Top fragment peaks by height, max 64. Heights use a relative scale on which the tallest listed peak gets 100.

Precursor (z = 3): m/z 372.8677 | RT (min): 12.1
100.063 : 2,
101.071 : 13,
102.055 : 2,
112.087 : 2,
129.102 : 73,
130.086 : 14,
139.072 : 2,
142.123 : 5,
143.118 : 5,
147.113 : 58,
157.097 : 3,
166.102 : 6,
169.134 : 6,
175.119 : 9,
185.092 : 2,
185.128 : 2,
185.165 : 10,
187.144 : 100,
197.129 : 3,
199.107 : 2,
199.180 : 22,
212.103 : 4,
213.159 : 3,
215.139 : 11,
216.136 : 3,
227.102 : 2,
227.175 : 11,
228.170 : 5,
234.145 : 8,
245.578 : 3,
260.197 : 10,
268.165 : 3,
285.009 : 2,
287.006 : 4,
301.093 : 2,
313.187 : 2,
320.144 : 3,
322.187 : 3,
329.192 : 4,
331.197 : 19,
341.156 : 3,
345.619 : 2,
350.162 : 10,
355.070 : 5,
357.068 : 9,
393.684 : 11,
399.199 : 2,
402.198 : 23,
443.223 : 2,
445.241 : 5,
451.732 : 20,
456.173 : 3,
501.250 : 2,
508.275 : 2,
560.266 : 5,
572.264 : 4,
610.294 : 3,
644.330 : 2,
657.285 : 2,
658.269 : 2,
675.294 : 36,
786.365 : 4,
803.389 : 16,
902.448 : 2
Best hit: TIVKDDNPSK
Estimated confidence: 0.99
Also possible: none close
Formula: C47H81N13O18
Precursor mass error: -0.9 ppm
Matched intensity: 73%
Cleavages seen: 9 of 9
Residues the ladder does not order: none
Peak annotations:
100.063 : 2 <?>,
101.071 : 13 <?>,
102.055 : 2 <?>,
112.087 : 2 <?>,
129.102 : 73 <y1-H2O>,
130.086 : 14 <y1-NH3>,
139.072 : 2 <?>,
142.123 : 5 <?>,
143.118 : 5 <?>,
147.113 : 58 <y1>,
157.097 : 3 <y3-H2O++>,
166.102 : 6 <y3++>,
169.134 : 6 <?>,
175.119 : 9 <?>,
185.092 : 2 <int PS>,
185.128 : 2 <?>,
185.165 : 10 <int IV-CO>,
187.144 : 100 <a2>,
197.129 : 3 <b2-H2O>,
199.107 : 2 <?>,
199.180 : 22 <?>,
212.103 : 4 <int NP>,
213.159 : 3 <int IV>,
215.139 : 11 <b2>,
216.136 : 3 <y2-H2O>,
227.102 : 2 <?>,
227.175 : 11 <?>,
228.170 : 5 <int VK>,
234.145 : 8 <y2>,
245.578 : 3 <?>,
260.197 : 10 <?>,
268.165 : 3 <?>,
285.009 : 2 <?>,
287.006 : 4 <?>,
301.093 : 2 <?>,
313.187 : 2 <y3-H2O>,
320.144 : 3 <?>,
322.187 : 3 <?>,
329.192 : 4 <?>,
331.197 : 19 <y3>,
341.156 : 3 <?>,
345.619 : 2 <?>,
350.162 : 10 <?>,
355.070 : 5 <?>,
357.068 : 9 <?>,
393.684 : 11 <y7-NH3++>,
399.199 : 2 <?>,
402.198 : 23 <y7++>,
443.223 : 2 <y8-NH3++>,
445.241 : 5 <y4>,
451.732 : 20 <y8++>,
456.173 : 3 <?>,
501.250 : 2 <?>,
508.275 : 2 <y9++>,
560.266 : 5 <y5>,
572.264 : 4 <?>,
610.294 : 3 <?>,
644.330 : 2 <?>,
657.285 : 2 <y6-H2O>,
658.269 : 2 <y6-NH3>,
675.294 : 36 <y6>,
786.365 : 4 <y7-NH3>,
803.389 : 16 <y7>,
902.448 : 2 <?>

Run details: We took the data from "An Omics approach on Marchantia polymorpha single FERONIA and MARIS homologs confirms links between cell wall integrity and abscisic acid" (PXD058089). Origin (species): Marchantia polymorpha. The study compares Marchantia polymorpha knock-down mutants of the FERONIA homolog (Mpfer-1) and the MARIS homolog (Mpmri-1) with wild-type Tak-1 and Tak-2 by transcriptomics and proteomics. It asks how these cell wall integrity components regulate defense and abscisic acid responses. Conditions of this sample: run type: fraction series; material: thallus with rhizoids; pooled conditions: Tak-1, Tak-2, Mpfer-1, Mpmri-1; extract: strong cation exchange fractionation; fraction: SCX fraction 6. Digestion: trypsin. The mass spectrometer used was Q Exactive Plus, with HCD as the fragmentation method.